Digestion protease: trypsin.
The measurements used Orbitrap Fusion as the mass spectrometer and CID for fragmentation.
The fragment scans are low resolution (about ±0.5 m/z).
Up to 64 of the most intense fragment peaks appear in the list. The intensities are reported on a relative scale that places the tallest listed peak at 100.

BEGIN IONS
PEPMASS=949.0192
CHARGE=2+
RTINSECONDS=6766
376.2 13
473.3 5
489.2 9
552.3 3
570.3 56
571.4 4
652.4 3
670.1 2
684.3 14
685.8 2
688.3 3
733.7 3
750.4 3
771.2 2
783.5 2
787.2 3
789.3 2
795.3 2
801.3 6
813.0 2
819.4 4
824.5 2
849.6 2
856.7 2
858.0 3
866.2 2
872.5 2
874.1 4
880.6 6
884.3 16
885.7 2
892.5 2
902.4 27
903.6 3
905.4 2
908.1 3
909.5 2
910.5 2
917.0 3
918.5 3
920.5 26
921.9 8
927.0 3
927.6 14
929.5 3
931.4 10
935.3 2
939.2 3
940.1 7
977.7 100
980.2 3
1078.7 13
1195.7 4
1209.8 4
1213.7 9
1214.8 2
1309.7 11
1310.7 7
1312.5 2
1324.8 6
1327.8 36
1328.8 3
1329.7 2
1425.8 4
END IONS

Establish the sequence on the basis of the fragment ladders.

At charge 2+, a precursor m/z of 949.0192 gives a neutral mass of 1896.024 Da.

y-ion ladder, read starting at the C-terminus, from H2O plus a proton (19.018):
y1 376.2: +357.2 = K(+229.16)
y2 473.3: +97.1 = P
y3 570.3: +97.0 = P
y4 684.3: +114.0 = N
y5 783.5: +99.2 = V
y6 880.6: +97.1 = P
y7 977.7: +97.1 = P
y8 1078.7: +101.0 = T
y9 1209.8: +131.1 = M
y10 1324.8: +115.0 = D
y11 1425.8: +101.0 = T
Last y -> MH+ (whole peptide): 471.2 = a gap, perhaps K(+229.16) + N

Series: b; read from: N-terminus; start: a proton (1.007):
b? 688.3: +687.3 = an unassigned stretch
b? 819.4: +131.1 = M
b? 920.5: +101.1 = T
b? 1213.7: +293.2 = a gap, perhaps H + R
b? 1327.8: +114.1 = N
Whole peptide (MH+, less water) minus the last b ion: 551.2 = an unassigned stretch

These steps get as far as <471.2>TDMTPPVNPPK(tmt), leaving the gaps open.

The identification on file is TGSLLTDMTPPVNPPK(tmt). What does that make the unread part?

TGSLL accounts for the 471.2 gap (calc. 471.269).
Calculated mass 1896.023 Da; observed 1896.024 Da.

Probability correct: 0.99
Ions assigned: 376.2 (y(1)+) | 473.3 (y(2)+) | 570.3 (y(3)+) | 571.4 (y(3)+ isotope) | 684.3 (y(4)+) | 688.3 (b(7)+) | 783.5 (y(5)+) | 801.3 (b(8)-H2O+) | 819.4 (b(8)+) | 880.6 (y(6)+) | 902.4 (b(9)-H2O+) | 903.6 (b(9)-H2O+ isotope) | 920.5 (b(9)+) | 940.1 (precursor-H2O++) | 977.7 (y(7)+) | 1078.7 (y(8)+) | 1195.7 (b(12)-H2O+) | 1209.8 (y(9)+) | 1213.7 (b(12)+) | 1214.8 (b(12)+ isotope) | 1309.7 (b(13)-H2O+) | 1324.8 (y(10)+) | 1327.8 (b(13)+) | 1328.8 (b(13)+ isotope) | 1425.8 (y(11)+)